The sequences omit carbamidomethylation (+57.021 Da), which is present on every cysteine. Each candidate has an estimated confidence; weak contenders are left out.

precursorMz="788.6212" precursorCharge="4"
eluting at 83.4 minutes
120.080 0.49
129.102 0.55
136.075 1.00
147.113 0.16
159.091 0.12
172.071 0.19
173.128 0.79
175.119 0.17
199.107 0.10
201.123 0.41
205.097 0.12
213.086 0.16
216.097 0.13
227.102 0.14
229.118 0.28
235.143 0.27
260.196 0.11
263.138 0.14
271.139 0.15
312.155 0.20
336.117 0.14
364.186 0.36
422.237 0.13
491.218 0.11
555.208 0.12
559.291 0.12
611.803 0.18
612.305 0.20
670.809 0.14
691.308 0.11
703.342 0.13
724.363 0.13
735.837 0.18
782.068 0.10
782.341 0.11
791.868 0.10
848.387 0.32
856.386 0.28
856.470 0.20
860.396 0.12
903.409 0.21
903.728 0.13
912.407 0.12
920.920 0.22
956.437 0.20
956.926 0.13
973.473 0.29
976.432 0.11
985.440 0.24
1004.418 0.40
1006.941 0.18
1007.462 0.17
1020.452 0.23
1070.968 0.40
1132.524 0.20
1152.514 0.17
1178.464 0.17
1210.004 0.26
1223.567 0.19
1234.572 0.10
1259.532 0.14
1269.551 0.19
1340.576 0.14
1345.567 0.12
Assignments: 136.075 (Y immonium), 173.128 (a2), 120.080 (F immonium), 201.123 (b2), 1070.968 (y20^2+), 364.186 (b3), 848.387 (y8), 856.386 (y15^2+), 985.440 (y9), 920.920 (y16^2+), 956.437 (y17^2+), 1132.524 (y10), 1223.567 (b12-NH3), 1006.941 (y18^2+), 1152.514 (b21^2+), 271.139 (internal-VGN), 670.809 (y12^2+), 336.117 (internal-DYG), 912.407 (y16-NH3^2+), 791.868 (y14^2+)
Interpretation: SIYVGNVDYGATAEELEAHFHGCGSVNRV - fairly high
Share of listed intensity explained: 45%
Backbone bonds with an ion: 12 of 28
Measured neutral mass: 3150.456 Da

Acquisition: Source organism: Homo sapiens. Experimental condition: clinical group: histologically normal; time: fetal; material: liver; extract: basic reversed-phase peptide fractionation; method: basic reversed-phase fractionation, LTQ Orbitrap Elite; fraction: 16. Precursors were fragmented using HCD.